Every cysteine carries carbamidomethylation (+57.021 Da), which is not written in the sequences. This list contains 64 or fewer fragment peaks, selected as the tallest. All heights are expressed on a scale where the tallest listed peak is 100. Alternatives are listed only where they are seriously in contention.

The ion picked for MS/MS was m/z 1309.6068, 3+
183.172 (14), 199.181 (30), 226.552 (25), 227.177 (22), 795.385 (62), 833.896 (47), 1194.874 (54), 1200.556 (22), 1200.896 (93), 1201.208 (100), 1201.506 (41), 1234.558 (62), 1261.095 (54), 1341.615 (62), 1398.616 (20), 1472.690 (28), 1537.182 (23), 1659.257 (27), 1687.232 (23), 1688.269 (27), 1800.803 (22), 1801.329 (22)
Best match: LITPEGPFEFDCPDDVSILDRAEETGLDLPYSCR
Chance of being right: 60%
Also possible: none
Neutral mass: 3925.799 Da
Peaks accounted for:
183.172 14 none
199.181 30 a2
226.552 25 none
227.177 22 b2
795.385 62 y6
833.896 47 y14++
1194.874 54 none
1200.556 22 b21-NH3++
1200.896 93 none
1201.208 100 none
1201.506 41 none
1234.558 62 none
1261.095 54 y22++
1341.615 62 none
1398.616 20 y24++
1472.690 28 none
1537.182 23 none
1659.257 27 none
1687.232 23 y29++
1688.269 27 none
1800.803 22 none
1801.329 22 none

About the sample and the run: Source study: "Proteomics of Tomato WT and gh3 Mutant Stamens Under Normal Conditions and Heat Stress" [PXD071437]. In terms of species, the sample is from Solanum lycopersicum. Conditions of this sample: strain: Micro-Tom; material: stamens from 10 mm floral buds. Proteolysis was carried out with trypsin. Data were collected on Q Exactive.